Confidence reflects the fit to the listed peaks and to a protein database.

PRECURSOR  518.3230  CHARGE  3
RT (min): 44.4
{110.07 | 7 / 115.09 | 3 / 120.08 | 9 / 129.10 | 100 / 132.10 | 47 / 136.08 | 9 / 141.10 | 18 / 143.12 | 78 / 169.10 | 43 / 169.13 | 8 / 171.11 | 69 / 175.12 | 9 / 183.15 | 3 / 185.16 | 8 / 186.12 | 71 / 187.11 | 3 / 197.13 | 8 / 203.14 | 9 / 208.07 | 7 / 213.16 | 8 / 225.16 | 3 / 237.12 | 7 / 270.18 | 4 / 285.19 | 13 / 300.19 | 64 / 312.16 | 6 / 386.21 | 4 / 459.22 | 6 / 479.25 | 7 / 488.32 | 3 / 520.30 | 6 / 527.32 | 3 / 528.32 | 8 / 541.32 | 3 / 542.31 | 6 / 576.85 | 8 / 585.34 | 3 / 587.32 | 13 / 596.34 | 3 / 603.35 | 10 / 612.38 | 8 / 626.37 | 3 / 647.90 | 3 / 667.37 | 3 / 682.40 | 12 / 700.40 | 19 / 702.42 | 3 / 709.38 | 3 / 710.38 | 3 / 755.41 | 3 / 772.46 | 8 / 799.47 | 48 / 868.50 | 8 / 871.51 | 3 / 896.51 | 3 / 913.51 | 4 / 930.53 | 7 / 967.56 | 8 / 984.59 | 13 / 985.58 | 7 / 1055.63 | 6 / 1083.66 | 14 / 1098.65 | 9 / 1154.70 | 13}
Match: VAVGKPVDFKLVPAL (high)
Modifications: none
Molecular formula: C75H125N17O18
Calculated monoisotopic mass: 1551.9389 Da
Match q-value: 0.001
Precursor neutral mass: 1551.947 Da
Stretches of unproven order: V1-A2, G4-K5, P6-F9, K10-L11
Annotation: a2 (143.12), b2 (171.11), y3 (300.19), y1 (132.10), int(PVDFKL) (700.40), int(VGK) (285.19), int(PVDFK) (587.32), b11 (1154.70), imm. F (120.08), y2 (203.14), y10 (1098.65), int(PVDF) (459.22), int(PVD) (312.16), b9 (913.51), b3 (270.18), b14-H2O^2 (702.42), y10-NH3^2 (541.32), int(FKLV) (488.32)

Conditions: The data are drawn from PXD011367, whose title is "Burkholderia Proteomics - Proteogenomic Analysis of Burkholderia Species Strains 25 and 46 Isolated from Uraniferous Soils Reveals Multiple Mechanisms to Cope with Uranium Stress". Organism of origin: Burkholderia sp. H5.7(2011). Sample conditions: strain: SRS-46; genome: SAMN08567954; material: cells; treatment: untreated (no uranium); dose: 0 µM uranium; time: 1 day; medium: 4 M medium with 0.04% yeast extract. Protease: trypsin. Acquisition instrument: Q Exactive.